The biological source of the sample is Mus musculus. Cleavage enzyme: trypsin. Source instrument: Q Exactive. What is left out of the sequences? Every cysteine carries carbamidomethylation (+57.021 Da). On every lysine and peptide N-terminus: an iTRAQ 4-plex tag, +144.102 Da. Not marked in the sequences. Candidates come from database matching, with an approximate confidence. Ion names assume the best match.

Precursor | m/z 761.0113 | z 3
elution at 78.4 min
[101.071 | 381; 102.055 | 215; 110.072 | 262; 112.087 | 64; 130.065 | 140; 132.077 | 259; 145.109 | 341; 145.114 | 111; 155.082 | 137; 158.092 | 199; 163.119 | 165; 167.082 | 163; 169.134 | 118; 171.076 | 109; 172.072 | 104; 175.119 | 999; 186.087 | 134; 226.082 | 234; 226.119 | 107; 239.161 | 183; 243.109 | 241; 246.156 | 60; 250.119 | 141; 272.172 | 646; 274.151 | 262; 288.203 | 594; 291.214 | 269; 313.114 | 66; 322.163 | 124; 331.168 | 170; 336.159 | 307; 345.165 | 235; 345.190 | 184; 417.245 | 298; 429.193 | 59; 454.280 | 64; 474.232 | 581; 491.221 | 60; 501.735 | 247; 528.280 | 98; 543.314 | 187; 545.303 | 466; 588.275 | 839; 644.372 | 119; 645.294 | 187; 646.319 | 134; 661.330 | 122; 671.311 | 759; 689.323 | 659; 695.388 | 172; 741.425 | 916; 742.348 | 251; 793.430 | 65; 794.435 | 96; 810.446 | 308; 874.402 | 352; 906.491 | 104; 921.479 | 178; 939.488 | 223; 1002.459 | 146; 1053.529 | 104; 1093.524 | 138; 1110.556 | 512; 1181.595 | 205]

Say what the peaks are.
101.071 immonium Q; 102.055 immonium E; 112.087 immonium R-17; 145.109 whole tag; 158.092 y_1-17; 172.072 int. GN; 175.119 y_1; 186.087 int. AN; 243.109 int. NQ; 246.156 a_1; 274.151 b_1; 288.203 y_2; 345.190 b_2; 417.245 y_3; 474.232 b_3; 528.280 y_4-17; 545.303 y_4; 588.275 b_4; 644.372 y_5; 661.330 a_5; 671.311 b_5-18; 689.323 b_5; 741.425 y_6; 742.348 b_6-18; 810.446 y_7-98; 874.402 b_7; 939.488 y_8-98; 1002.459 b_8; 1053.529 y_9-98; 1110.556 y_10-98; 1181.595 y_11-98

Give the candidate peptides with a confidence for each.
EAENTANQAGNES[Phospho]PVQELR
Conf.: 99%